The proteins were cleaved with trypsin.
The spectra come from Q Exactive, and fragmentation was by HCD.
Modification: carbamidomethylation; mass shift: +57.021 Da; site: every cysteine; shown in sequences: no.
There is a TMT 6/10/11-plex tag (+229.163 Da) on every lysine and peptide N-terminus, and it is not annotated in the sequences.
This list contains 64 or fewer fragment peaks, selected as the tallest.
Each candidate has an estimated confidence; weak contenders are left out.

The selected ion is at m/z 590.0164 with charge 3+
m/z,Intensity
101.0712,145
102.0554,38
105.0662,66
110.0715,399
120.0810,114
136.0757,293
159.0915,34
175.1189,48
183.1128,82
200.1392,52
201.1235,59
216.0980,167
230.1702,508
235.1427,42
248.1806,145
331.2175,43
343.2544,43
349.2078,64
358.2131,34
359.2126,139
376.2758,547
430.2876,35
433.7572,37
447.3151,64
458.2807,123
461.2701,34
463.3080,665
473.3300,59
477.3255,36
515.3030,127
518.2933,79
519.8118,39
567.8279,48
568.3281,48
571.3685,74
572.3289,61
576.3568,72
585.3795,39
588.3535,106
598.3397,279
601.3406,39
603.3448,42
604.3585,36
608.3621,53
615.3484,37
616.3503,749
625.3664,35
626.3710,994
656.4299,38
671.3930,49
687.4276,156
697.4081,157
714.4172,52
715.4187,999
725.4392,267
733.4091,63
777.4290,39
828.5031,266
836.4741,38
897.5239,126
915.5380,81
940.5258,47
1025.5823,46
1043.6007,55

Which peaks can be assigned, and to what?
101.0712 Imm-Q; 102.0554 Imm-E; 136.0757 Imm-Y; 183.1128 int(TV-H2O); 201.1235 int(TV); 216.0980 int(SQ); 230.1702 whole tag; 331.2175 a1; 359.2126 b1; 376.2758 y1; 430.2876 a2; 458.2807 b2; 463.3080 y2; 515.3030 b3; 568.3281 y8-NH3++; 588.3535 a4; 598.3397 b4-H2O; 608.3621 y3-H2O; 616.3503 b4; 626.3710 y3; 687.4276 a5; 697.4081 b5-H2O; 715.4187 b5; 725.4392 y4; 828.5031 b6; 836.4741 y5-NH3; 897.5239 b7-H2O; 915.5380 b7; 940.5258 y6; 1025.5823 b8-H2O; 1043.6007 b8

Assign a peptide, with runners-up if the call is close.
1) EVGTVLSQVYSK	almost certain, 99%

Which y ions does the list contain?
y1, y2, y3, y4 and y6.

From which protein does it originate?
Apolipoprotein B-100 (APOB, P04114), residues 4223 to 4234.